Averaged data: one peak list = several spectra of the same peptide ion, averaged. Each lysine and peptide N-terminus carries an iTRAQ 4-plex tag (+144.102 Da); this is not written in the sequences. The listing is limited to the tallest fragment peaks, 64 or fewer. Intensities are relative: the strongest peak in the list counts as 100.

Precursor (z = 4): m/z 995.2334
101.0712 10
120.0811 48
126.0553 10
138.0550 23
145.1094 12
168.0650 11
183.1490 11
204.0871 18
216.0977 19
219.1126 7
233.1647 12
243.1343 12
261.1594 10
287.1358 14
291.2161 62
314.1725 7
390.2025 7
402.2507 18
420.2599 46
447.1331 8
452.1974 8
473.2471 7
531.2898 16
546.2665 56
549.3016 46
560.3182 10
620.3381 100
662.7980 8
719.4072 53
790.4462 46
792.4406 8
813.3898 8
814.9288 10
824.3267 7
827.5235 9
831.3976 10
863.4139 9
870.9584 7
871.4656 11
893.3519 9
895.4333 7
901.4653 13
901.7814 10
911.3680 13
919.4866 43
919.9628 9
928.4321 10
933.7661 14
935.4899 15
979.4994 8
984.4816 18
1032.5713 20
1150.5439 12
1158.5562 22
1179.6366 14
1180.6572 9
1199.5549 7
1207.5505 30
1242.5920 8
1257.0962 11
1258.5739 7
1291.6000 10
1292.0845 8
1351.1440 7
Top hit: SSTGS(ph)PTSPINAEKLESEDDVSQAFLEAVAEEK
Assignment confidence: possible, 60%
Not ruled out: SS(ph)TGSPTSPINAEKLESEDDVSQAFLEAVAEEK, unlikely, 20%; S(ph)STGSPTSPINAEKLESEDDVSQAFLEAVAEEK, unlikely, 5%; SST(ph)GSPTSPINAEKLESEDDVSQAFLEAVAEEK, unlikely, 5%
From protein: Myosin light chain kinase, smooth muscle (Mylk, Q6PDN3)
Taxon: Mus musculus
Assignments, taking the likeliest candidate: 101.07 -> imm. Q; 120.08 -> imm. F; 145.11 -> tag ion; 216.10 -> int SQ; 219.11 -> int AF; 233.16 -> int FL-28; 243.13 -> int LE; 261.16 -> int FL; 287.14 -> int SQA; 291.22 -> y1; 314.17 -> int LEA; 390.20 -> int FLE; 402.25 -> y2-18; 420.26 -> y2; 447.13 -> int SEDD; 531.29 -> y3-18; 546.27 -> b5-98; 549.30 -> y3; 620.34 -> y4; 719.41 -> y5; 790.45 -> y6; 824.33 -> b7-18; 831.40 -> b8-98; 863.41 -> b14^2; 911.37 -> b8-18; 919.49 -> y7; 919.96 -> b15^2; 935.49 -> b16-98^2; 984.48 -> b16^2; 1032.57 -> y8; 1158.56 -> b20-98^2; 1179.64 -> y9; 1180.66 -> y9 13C; 1207.55 -> b20^2; 1257.10 -> b21^2; 1291.60 -> b22-18^2; 1292.08 -> b22-17^2

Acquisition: The material is from Mus musculus. Fragmentation | HCD.